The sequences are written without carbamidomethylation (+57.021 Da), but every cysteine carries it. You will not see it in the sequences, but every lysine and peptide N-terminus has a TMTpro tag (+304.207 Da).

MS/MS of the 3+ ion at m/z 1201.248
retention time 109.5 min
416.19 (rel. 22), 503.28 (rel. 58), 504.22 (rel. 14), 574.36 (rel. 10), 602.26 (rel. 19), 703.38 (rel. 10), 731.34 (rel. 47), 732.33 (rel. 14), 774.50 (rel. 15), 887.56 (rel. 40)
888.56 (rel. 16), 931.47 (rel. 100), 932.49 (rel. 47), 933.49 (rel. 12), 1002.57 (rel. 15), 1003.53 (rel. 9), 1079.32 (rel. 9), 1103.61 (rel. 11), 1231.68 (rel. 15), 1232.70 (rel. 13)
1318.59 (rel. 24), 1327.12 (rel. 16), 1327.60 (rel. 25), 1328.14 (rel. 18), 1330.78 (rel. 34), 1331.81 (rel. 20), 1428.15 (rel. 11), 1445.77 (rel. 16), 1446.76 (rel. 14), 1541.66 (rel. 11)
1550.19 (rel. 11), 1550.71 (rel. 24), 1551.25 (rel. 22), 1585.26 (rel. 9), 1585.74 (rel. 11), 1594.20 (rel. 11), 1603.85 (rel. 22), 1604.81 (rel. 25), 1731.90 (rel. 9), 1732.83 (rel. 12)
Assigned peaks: 416.19 is y4, 503.28 is y5, 504.22 is y5 13C, 574.36 is b3, 602.26 is y6, 703.38 is b4, 731.34 is y7, 732.33 is y7 13C, 774.50 is b5, 887.56 is b6, 888.56 is b6 13C, 931.47 is y9, 932.49 is y9 13C, 1002.57 is b7, 1003.53 is b7 13C, 1079.32 is y22 2+, 1103.61 is b8, 1231.68 is b9, 1232.70 is b9 13C, 1327.12 is b24-H2O 2+, 1330.78 is b10, 1331.81 is b10 13C, 1445.77 is b11, 1446.76 is b11 13C, 1550.71 is b28 2+, 1585.74 is b13-H2O, 1594.20 is b29 2+, 1603.85 is b13, 1604.81 is b13 13C, 1731.90 is b15, 1732.83 is b15 13C
Candidate peptides:
* GLVEAIDTQVDGTGADTM(ox)SDTSSVSLEVSPGSR 99%
Chemical formula: C141[13C]7H246N38[15N]2O61S
Matched intensity: 83%
Backbone bonds with an ion: 16 of 32
Protein's organism: Homo sapiens
Measured neutral mass: 3600.722 Da

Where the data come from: The sample derives from Homo sapiens. The sample: strain: Ramos; material: cells; extract: streptavidin enrichment of probe-labelled proteins (protein-directed ABPP); method: TMT multiplex, MS3, Orbitrap; multiplexed conditions: DMSO or competitors FWG-1A, FWG-1B, FWG-2A, FWG-2B (50 µM, 3 h) followed by alkyne probes FWG-3A, FWG-3B, FWG-4A, FWG-4B (10 µM, 1 h); fraction: 04. Cleavage enzyme: trypsin. Tandem mass spectra were obtained by CID. The fragment scans are low resolution (about ±0.5 m/z).